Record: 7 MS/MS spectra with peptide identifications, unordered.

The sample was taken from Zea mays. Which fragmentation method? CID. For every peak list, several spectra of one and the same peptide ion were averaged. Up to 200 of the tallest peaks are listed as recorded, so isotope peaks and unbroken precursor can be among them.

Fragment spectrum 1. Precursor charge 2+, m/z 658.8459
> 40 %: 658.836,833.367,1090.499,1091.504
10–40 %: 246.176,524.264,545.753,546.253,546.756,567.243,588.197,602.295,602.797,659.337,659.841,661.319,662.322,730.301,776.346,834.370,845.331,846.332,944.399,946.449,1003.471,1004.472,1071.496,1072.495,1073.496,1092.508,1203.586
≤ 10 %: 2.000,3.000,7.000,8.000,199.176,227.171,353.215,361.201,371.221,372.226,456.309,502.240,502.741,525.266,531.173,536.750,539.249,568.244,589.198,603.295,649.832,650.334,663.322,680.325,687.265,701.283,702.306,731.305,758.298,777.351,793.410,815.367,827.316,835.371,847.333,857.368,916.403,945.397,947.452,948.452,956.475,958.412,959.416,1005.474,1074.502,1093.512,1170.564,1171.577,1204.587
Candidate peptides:
  LLSGLGDHYDVK	0.99
Molecular formula: C59H93N15O19 | Order not fixed by the main ion series: none
Identified fragments: 246.176 y(2); 361.201 y(3); 524.264 y(4); 661.319 y(5); 776.346 y(6); 833.367 y(7); 946.449 y(8); 1003.471 y(9); 502.240 y(9)^2; 1090.499 y(10); 545.753 y(10)^2; 1203.586 y(11); 602.295 y(11)^2; 227.171 b(2); 371.221 b(4); 793.410 b(8); 956.475 b(9); 1071.496 b(10); 1170.564 b(11); 1072.495 y(10)-18; 536.750 y(10)-18^2; 353.215 b(4)-18; 199.176 a(2); 649.832 precursor-18^2; 658.836 precursor^2; 531.173 internal DHYD; 502.741 y(9)^2 M+1; 525.266 y(4) M+1; 546.253 y(10)^2 M+1; 546.756 y(10)^2 M+2; 602.797 y(11)^2 M+1; 603.295 y(11)^2 M+2; 650.334 precursor-18^2 M+1; 659.337 precursor^2 M+1; 659.841 precursor^2 M+2; 662.322 y(5) M+1; 663.322 y(5) M+2; 777.351 y(6) M+1; 834.370 y(7) M+1; 835.371 y(7) M+2; 947.452 y(8) M+1; 948.452 y(8) M+2; 1004.472 y(9) M+1; 1005.474 y(9) M+2; 1073.496 y(10)-18 M+1; 1074.502 y(10)-18 M+2; 1091.504 y(10) M+1; 1092.508 y(10) M+2; 1093.512 y(10) M+3; 1171.577 b(11) M+1; 1204.587 y(11) M+1

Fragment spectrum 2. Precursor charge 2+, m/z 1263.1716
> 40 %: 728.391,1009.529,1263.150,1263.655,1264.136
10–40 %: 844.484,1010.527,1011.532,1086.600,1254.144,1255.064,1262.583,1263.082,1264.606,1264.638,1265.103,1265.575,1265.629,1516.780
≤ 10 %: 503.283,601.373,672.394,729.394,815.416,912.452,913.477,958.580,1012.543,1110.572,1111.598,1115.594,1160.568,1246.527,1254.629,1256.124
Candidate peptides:
  LILFGGATALEGNSATPPSPAGSAGIR	0.90
Molecular formula: C111H181N31O36 | Order not fixed by the main ion series: L1-G6, T8-A9, L10-E11, G12-A15, P20-G22, S23-R27
Identified fragments: 503.283 y(5); 728.391 y(8); 815.416 y(9); 1009.529 y(11); 1110.572 y(12); 601.373 b(6); 672.394 b(7); 844.484 b(9); 1086.600 b(11); 1516.780 b(16); 1254.144 precursor-18^2; 1254.629 precursor-17^2; 1263.150 precursor^2; 729.394 y(8) M+1; 1010.527 y(11) M+1; 1011.532 y(11) M+2; 1012.543 y(11) M+3; 1263.655 precursor^2 M+1

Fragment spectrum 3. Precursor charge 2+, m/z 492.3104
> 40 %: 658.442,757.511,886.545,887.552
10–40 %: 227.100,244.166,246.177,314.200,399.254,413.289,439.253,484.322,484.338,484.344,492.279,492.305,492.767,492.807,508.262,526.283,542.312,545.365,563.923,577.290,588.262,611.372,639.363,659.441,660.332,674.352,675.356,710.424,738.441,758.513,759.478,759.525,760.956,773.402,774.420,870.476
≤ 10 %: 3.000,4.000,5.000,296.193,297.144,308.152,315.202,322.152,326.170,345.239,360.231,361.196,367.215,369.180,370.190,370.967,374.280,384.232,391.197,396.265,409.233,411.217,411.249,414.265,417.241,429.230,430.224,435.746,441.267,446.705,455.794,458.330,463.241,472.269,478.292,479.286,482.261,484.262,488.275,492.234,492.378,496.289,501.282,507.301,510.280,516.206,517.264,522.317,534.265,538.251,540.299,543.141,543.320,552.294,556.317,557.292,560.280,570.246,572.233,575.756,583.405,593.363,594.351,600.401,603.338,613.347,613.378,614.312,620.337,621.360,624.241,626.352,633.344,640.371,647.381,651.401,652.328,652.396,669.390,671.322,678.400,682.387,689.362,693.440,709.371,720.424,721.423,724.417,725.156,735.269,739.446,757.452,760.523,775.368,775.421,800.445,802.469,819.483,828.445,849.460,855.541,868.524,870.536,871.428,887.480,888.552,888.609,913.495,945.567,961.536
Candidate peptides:
  PEVLSLVVK	0.99
Molecular formula: C46H82N10O13 | Order not fixed by the main ion series: V8-K9
Identified fragments: 246.177 y(2); 345.239 y(3); 458.330 y(4); 545.365 y(5); 658.442 y(6); 757.511 y(7); 886.545 y(8); 227.100 b(2); 326.170 b(3); 439.253 b(4); 526.283 b(5); 639.363 b(6); 738.441 b(7); 868.524 y(8)-18; 308.152 b(3)-18; 508.262 b(5)-18; 621.360 b(6)-18; 720.424 b(7)-18; 819.483 b(8)-18; 611.372 a(6); 492.305 precursor^2; 296.193 internal LSL-18; 314.200 internal LSL; 399.254 internal SLVV; 429.230 internal EVLS; 492.807 precursor^2 M+1; 640.371 b(6) M+1; 659.441 y(6) M+1; 721.423 b(7)-18 M+1; 739.446 b(7) M+1; 758.513 y(7) M+1; 759.525 y(7) M+2; 760.523 y(7) M+3; 887.552 y(8) M+1; 888.552 y(8) M+2

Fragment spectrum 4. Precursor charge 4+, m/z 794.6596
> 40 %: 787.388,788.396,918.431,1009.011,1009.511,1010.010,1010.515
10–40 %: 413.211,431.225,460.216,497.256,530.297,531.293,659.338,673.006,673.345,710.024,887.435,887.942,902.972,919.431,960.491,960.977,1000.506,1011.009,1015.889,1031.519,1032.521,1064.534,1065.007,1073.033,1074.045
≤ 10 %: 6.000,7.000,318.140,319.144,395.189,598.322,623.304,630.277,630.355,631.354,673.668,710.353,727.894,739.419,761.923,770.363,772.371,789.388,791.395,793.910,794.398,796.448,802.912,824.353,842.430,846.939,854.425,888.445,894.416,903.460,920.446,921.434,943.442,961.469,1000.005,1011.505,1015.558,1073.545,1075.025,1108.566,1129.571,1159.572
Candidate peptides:
  M(ox)AVLVQEMLQPDLSFVLHTISPVDHDPK	0.90
Molecular formula: C142H227N35O43S2 | Order not fixed by the main ion series: M1-V3, Q6-E7, L13-S14, F15-L17, T19-I20, S21-K28
Identified fragments: 894.416 y(8); 1108.566 y(10); 623.304 y(11)^2; 802.912 y(14)^2; 902.972 y(16)^2; 960.491 y(17)^2; 1009.011 y(18)^2; 673.006 y(18)^3; 1073.033 y(19)^2; 1129.571 y(20)^2; 318.140 b(3); 431.225 b(4); 530.297 b(5); 787.388 b(7); 918.431 b(8); 1031.519 b(9); 1159.572 b(10); 789.388 y(7)-18; 395.189 y(7)-18^2; 1000.005 y(18)-18^2; 1000.506 y(18)-17^2; 1064.534 y(19)-17^2; 413.211 b(4)-18; 770.363 b(7)-17; 854.425 b(8)-64; 659.338 internal PDLSFV; 531.293 b(5) M+1; 673.345 y(18)^3 M+1; 673.668 y(18)^3 M+2; 788.396 b(7) M+1; 903.460 y(16)^2 M+1; 919.431 b(8) M+1; 920.446 b(8) M+2; 921.434 b(8) M+3; 960.977 y(17)^2 M+1; 961.469 y(17)^2 M+2; 1009.511 y(18)^2 M+1; 1010.010 y(18)^2 M+2; 1010.515 y(18)^2 M+3; 1032.521 b(9) M+1; 1073.545 y(19)^2 M+1; 1074.045 y(19)^2 M+2

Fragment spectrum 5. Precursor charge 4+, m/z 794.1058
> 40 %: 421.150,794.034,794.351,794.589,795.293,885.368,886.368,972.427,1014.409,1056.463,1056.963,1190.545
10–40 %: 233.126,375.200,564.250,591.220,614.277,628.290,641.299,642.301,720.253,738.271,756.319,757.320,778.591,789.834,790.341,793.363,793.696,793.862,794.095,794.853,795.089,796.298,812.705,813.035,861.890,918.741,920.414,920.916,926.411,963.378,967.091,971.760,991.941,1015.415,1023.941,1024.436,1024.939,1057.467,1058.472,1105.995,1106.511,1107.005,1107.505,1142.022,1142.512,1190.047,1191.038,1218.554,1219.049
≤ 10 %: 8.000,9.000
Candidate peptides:
  M(ox)LC(cam)STEGPAVDFQHPVFNIEEDEHPMK	0.90
Molecular formula: C137H205N35O46S3 | Order not fixed by the main ion series: M1-L2, S4-E6, P8-A9, D11-N18, E23-H24, P25-K27
Identified fragments: 375.200 y(3); 641.299 y(5); 756.319 y(6); 885.368 y(7); 1014.409 y(8); 564.250 y(9)^2; 1056.463 y(17)^2; 1105.995 y(18)^2; 1190.047 y(20)^2; 1218.554 y(21)^2; 812.705 y(21)^3; 971.760 y(25)^3; 421.150 b(3); 738.271 b(6); 963.378 b(9); 1023.941 b(18)^2; 591.220 b(5)-18; 720.253 b(6)-18; 233.126 a(2); 789.834 precursor-17^4; 794.095 precursor^4; 1058.472 precursor^3; 757.320 y(6) M+1; 813.035 y(21)^3 M+1; 886.368 y(7) M+1; 1015.415 y(8) M+1; 1024.436 b(18)^2 M+1; 1024.939 b(18)^2 M+2; 1056.963 y(17)^2 M+1; 1057.467 y(17)^2 M+2; 1106.511 y(18)^2 M+1; 1107.005 y(18)^2 M+2; 1107.505 y(18)^2 M+3; 1190.545 y(20)^2 M+1; 1191.038 y(20)^2 M+2; 1219.049 y(21)^2 M+1

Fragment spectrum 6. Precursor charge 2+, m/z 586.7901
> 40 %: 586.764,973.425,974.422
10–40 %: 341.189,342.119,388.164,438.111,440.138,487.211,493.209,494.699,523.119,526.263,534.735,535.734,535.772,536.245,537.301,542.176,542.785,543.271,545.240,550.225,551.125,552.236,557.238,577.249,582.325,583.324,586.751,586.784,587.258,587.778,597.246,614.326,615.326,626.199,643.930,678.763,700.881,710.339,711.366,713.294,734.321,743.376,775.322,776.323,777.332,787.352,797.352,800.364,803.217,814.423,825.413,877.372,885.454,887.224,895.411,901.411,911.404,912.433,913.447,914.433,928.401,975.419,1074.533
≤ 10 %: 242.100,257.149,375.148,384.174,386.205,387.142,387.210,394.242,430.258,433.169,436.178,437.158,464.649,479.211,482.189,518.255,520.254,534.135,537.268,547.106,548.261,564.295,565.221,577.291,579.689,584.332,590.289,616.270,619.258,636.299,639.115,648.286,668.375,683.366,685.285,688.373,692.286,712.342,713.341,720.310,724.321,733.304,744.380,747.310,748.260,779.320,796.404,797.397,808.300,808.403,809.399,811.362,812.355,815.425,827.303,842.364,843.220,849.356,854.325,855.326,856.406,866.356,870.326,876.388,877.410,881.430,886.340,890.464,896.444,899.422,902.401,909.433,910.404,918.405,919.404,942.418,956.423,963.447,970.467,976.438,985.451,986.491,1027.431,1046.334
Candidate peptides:
  M(ox)ISNEPVNPR	0.90
Molecular formula: C48H81N15O17S | Source protein: Phospholipase D alpha 1 (PLD1, Q43270) | Location: 70-79 | Order not fixed by the main ion series: M1-I2, P6-V7, N8-R10
Identified fragments: 386.205 y(3); 582.325 y(5); 711.366 y(6); 825.413 y(7); 912.433 y(8); 787.352 b(7); 895.411 y(8)-17; 586.784 precursor^2; 583.324 y(5) M+1; 584.332 y(5) M+2; 913.447 y(8) M+1

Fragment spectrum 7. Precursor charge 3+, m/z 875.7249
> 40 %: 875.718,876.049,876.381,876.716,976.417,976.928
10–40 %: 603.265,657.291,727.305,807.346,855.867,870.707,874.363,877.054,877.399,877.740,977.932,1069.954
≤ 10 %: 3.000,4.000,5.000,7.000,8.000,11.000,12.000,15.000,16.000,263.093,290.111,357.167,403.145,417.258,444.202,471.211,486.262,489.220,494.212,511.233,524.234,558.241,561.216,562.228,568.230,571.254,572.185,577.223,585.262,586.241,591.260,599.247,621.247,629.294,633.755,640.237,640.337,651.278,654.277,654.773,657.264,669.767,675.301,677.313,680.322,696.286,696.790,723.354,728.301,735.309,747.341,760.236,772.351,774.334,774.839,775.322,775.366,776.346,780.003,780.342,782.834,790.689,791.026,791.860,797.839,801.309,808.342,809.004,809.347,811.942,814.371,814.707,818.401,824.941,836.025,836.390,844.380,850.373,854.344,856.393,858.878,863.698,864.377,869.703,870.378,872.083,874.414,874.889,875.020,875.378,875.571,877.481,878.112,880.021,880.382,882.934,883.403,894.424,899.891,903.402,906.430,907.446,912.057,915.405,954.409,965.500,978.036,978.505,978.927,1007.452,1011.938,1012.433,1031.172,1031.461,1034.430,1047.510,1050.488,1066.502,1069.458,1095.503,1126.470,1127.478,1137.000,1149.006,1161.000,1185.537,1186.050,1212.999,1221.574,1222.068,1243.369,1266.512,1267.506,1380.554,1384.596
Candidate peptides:
  LSSSNNAPGSYPAIDNYFGAGHDDR	0.90
Molecular formula: C112H161N33O41 | Order not fixed by the main ion series: L1-S2, S4-N5, P8-S10, P12-I14, D15-F18, G19-A20, G21-R25
Identified fragments: 599.247 y(5); 727.305 y(7); 1266.512 y(11); 633.755 y(11)^2; 774.334 y(14)^2; 855.867 y(15)^2; 976.417 y(18)^2; 1011.938 y(19)^2; 780.003 y(22)^3; 1212.999 y(23)^2; 809.004 y(23)^3; 489.220 b(5); 603.265 b(6); 915.405 b(10); 1161.000 y(22)-17^2; 357.167 b(4)-18; 471.211 b(5)-18; 585.262 b(6)-18; 586.241 b(6)-17; 657.264 b(7)-17; 869.703 precursor-18^3; 875.718 precursor^3; 728.301 y(7) M+1; 774.839 y(14)^2 M+1; 780.342 y(22)^3 M+1; 809.347 y(23)^3 M+1; 876.049 precursor^3 M+1; 876.381 precursor^3 M+2; 876.716 precursor^3 M+3; 976.928 y(18)^2 M+1; 1012.433 y(19)^2 M+1; 1267.506 y(11) M+1